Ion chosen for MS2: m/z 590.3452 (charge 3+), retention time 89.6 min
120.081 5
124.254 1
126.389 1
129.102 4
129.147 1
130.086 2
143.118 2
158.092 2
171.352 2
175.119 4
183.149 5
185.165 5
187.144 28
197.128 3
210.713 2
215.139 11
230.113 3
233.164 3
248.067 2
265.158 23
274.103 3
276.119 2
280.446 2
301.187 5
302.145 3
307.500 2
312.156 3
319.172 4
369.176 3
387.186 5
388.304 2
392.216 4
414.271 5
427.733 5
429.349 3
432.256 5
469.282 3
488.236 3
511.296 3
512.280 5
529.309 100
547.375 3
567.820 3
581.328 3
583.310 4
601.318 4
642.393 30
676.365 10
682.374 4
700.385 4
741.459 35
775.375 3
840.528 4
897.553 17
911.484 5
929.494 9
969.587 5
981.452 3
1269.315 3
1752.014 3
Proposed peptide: TLGDTIVTAGVVIPLGSR 99%
Elemental formula: C78H137N21O25; Calculated mass: 1768.0094 Da; Intensity explained: 75%; Bond coverage: 13 of 17; From protein: OmpA-like domain-containing protein (THSYN_05430, A0A2K8U4C5); Location: 201-218
Ion assignments: y5 = 529.309, y7 = 741.459, y6 = 642.393, a2 = 187.144, y5^2 = 265.158, y9 = 897.553, b2 = 215.139, b10 = 929.494, y4 = 432.256, b4 = 387.186, b10-18 = 911.484, y5-17 = 512.280, b7 = 700.385, b6 = 601.318, b7-18 = 682.374, b6-18 = 583.310, y3 = 319.172, y1 = 175.119, y8 = 840.528, b5 = 488.236, y3-17 = 302.145, int TAG = 230.113, y5-18 = 511.296, b2-18 = 197.128, b4-18 = 369.176, int GDT = 274.103, y1-17 = 158.092

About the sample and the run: The sample under study is from Candidatus Thiodictyon syntrophicum str. Cad16. Purple sulfur bacterium str. Cad16T cultures were incubated in dialysis bags in the Lake Cadagno chemocline for three months. Samples were taken during day (light) and night (dark) to compare the proteome by label-free quantitative proteomics. Recorded for this sample: strain: Cad16T; genome: GCA_002813775.1; material: cells from in situ dialysis bag culture; medium: autotrophic Pfennig's medium II; setting: Lake Cadagno chemocline, in situ. Digestion: trypsin. Acquisition: HCD on Q Exactive.